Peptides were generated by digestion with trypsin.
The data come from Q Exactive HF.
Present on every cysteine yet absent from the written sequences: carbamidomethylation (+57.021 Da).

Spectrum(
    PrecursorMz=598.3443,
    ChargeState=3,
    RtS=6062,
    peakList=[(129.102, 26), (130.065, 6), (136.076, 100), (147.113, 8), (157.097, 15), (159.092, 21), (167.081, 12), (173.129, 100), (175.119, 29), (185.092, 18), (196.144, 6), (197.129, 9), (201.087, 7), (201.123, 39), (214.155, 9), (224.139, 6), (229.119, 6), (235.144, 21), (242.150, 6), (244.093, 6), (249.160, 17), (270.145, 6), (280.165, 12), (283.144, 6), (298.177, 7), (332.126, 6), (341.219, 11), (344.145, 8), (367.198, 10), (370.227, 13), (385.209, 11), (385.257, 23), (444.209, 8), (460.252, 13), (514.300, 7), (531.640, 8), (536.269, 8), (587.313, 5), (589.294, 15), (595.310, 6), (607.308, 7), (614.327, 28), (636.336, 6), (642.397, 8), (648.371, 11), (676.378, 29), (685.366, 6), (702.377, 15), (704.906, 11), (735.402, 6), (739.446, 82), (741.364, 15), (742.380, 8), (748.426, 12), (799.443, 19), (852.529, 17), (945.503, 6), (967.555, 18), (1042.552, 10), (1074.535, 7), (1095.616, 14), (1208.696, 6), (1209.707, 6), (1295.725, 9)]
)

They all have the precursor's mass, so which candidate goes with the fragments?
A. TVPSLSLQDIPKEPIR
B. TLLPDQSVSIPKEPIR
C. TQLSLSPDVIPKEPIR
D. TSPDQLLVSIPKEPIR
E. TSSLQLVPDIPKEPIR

Best fit: A

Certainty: 0.99
Fragment matches: {"internal PS-28": 157.097, "internal PS-18": 167.081, "a2": 173.129, "y1": 175.119, "internal PS": 185.092, "internal VP": 197.129, "b2": 201.123, "internal LQ-28": 214.155, "internal DI": 229.119, "internal LQ": 242.150, "internal QD": 244.093, "b3-18": 280.165, "b3": 298.177, "b4-18": 367.198, "y6^2": 370.227, "b4": 385.209, "y3": 385.257, "internal SLQD": 444.209, "y4": 514.300, "y14^3": 531.640, "y5": 642.397, "y11^2": 648.371, "y12^2": 704.906, "y6": 739.446, "y13^2": 748.426, "y7": 852.529, "y8": 967.555, "y9": 1095.616, "y10": 1208.696, "y10 isotope": 1209.707, "y11": 1295.725}